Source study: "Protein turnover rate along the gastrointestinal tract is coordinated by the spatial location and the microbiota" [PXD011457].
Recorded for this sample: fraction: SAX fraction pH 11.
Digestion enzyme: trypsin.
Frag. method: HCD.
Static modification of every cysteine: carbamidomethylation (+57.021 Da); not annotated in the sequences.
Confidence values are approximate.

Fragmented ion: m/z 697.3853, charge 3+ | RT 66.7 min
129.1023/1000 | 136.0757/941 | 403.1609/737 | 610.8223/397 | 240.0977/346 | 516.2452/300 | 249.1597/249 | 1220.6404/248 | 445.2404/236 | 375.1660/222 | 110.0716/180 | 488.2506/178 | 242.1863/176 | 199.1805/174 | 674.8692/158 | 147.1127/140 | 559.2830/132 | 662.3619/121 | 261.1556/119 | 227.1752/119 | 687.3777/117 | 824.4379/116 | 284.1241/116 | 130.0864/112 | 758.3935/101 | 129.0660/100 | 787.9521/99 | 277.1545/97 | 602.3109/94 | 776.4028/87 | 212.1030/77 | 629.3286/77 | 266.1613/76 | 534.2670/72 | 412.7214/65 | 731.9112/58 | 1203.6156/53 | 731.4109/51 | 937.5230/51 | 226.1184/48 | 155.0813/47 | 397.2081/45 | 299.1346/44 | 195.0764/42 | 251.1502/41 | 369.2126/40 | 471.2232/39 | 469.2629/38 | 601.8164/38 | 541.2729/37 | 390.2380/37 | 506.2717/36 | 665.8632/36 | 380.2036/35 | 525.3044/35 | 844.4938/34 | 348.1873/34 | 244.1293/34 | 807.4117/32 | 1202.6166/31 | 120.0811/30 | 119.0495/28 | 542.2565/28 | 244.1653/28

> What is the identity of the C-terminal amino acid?
Lysine, K.

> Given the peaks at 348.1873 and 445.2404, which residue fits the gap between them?
Subtraction gives 97.0531, which matches the residue mass of proline (P) (97.0528).

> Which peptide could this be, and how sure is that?
#1 (pyro)-QQYIILKPGEIHKNPSNK: 99%

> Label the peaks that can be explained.
110.07 -> H immonium | 129.10 -> y1-H2O | 130.09 -> y1-NH3 | 136.08 -> Y immonium | 147.11 -> y1 | 155.08 -> internal-PG | 199.18 -> internal-II-CO | 212.10 -> a2 | 227.18 -> internal-II | 240.10 -> b2 | 242.19 -> internal-LK | 244.13 -> y2-NH3 | 249.16 -> internal-YI-CO | 251.15 -> internal-IH | 261.16 -> y2 | 266.16 -> internal-HK | 277.15 -> internal-YI | 284.12 -> internal-PGE | 299.13 -> internal-NPS | 348.19 -> y3 | 375.17 -> a3 | 380.20 -> internal-HKN | 390.24 -> internal-YII | 397.21 -> internal-PGEI | 403.16 -> b3 | 412.72 -> y7++ | 445.24 -> y4 | 469.26 -> y8++ | 488.25 -> a4 | 516.25 -> b4 | 534.27 -> internal-PGEIH | 541.27 -> y5-H2O | 542.26 -> y5-NH3 | 559.28 -> y5 | 601.82 -> y11-H2O++ | 602.31 -> y11-NH3++ | 610.82 -> y11++ | 629.33 -> b5 | 662.36 -> internal-PGEIHK | 665.86 -> y12-H2O++ | 674.87 -> y12++ | 687.38 -> y6 | 731.41 -> y13++ | 731.91 -> y13++ iso1 | 787.95 -> y14++ | 807.41 -> y7-NH3 | 824.44 -> y7 | 844.49 -> y15++ | 937.52 -> y8 | 1202.62 -> y11-H2O | 1203.62 -> y11-NH3 | 1220.64 -> y11

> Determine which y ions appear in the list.
y1, y2, y3, y4, y5, y6, y7, y8, y11, y12, y13, y14 and y15.

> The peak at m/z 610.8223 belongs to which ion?
m/z: 610.8223 | Ion: y11++ | Description: the last 11 residues (PGEIHKNPSNK), charge 2+

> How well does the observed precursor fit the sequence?
Taking 697.3846 as the calculated m/z, the error equals +1.0 ppm.